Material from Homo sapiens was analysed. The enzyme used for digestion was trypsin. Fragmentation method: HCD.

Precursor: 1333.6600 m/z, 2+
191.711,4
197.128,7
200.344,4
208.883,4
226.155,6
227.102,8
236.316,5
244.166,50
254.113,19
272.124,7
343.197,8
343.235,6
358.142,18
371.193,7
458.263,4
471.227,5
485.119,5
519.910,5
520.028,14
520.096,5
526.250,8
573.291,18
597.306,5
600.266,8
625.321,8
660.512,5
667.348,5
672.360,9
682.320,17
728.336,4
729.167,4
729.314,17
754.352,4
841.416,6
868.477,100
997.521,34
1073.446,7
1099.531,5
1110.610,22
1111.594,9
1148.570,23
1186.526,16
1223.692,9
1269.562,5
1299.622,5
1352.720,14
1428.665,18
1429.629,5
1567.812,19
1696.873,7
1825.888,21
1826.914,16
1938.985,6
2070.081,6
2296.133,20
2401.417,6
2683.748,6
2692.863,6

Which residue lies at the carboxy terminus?
The residue is lysine (K).

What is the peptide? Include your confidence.
1. SSPVPEMLEESQELLEPVVDDVPK, 0.99

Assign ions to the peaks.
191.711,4 n/a
197.128,7 internal PV
200.344,4 n/a
208.883,4 n/a
226.155,6 y2-18
227.102,8 internal PE
236.316,5 n/a
244.166,50 y2
254.113,19 b3-18
272.124,7 b3
343.197,8 a4
343.235,6 y3
358.142,18 internal PEM
371.193,7 b4
458.263,4 y4
471.227,5 internal PEML
485.119,5 n/a
519.910,5 n/a
520.028,14 n/a
520.096,5 n/a
526.250,8 internal PVVDD
573.291,18 y5
597.306,5 n/a
600.266,8 n/a
625.321,8 internal PVVDDV
660.512,5 n/a
667.348,5 internal PVPEML
672.360,9 y6
682.320,17 n/a
728.336,4 b7
729.167,4 n/a
729.314,17 internal PEMLEE
754.352,4 n/a
841.416,6 b8
868.477,100 y8
997.521,34 y9
1073.446,7 n/a
1099.531,5 n/a
1110.610,22 y10
1111.594,9 n/a
1148.570,23 y20^2
1186.526,16 b11
1223.692,9 y11
1269.562,5 n/a
1299.622,5 n/a
1352.720,14 y12
1428.665,18 n/a
1429.629,5 n/a
1567.812,19 y14
1696.873,7 y15
1825.888,21 y16
1826.914,16 n/a
1938.985,6 y17
2070.081,6 n/a
2296.133,20 y20
2401.417,6 n/a
2683.748,6 n/a
2692.863,6 n/a

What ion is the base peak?
m/z 868.477 is labelled y8, which refers to the last 8 residues (PVVDDVPK), charge 1+.